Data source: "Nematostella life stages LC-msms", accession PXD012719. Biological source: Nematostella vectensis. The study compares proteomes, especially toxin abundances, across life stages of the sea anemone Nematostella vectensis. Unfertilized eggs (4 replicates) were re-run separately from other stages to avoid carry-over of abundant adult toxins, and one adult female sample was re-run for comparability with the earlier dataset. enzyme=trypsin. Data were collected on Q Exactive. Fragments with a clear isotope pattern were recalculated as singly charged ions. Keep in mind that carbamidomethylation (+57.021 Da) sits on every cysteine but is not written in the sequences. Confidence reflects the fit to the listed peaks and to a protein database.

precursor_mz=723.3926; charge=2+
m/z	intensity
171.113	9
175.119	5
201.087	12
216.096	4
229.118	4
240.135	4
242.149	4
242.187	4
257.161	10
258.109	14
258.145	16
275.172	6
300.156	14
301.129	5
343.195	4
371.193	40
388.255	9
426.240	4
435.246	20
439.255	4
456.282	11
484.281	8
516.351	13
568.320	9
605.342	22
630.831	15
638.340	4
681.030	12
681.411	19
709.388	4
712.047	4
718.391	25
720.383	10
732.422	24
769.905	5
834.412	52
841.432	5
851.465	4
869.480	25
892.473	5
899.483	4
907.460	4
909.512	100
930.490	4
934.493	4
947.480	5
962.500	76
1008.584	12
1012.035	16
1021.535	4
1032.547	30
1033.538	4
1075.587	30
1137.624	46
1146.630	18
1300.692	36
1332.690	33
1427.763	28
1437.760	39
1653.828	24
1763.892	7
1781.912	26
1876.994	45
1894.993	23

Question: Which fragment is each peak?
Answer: 175.119 [y1], 605.342 [y5], 834.412 [y7], 962.500 [y8], 1075.587 [y9], 1146.630 [y10], 638.340 [y11++], 1332.690 [y12], 171.113 [b2], 300.156 [b3], 371.193 [b4], 484.281 [b5], 841.432 [b8], 709.388 [b7-H2O], 343.195 [a4], 456.282 [a5], 258.109 [GEA internal]

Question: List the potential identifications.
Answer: {"LGEALKDNPGYLR": "confident"}

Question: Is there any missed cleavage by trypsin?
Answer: The number of missed sites is 1: after K6.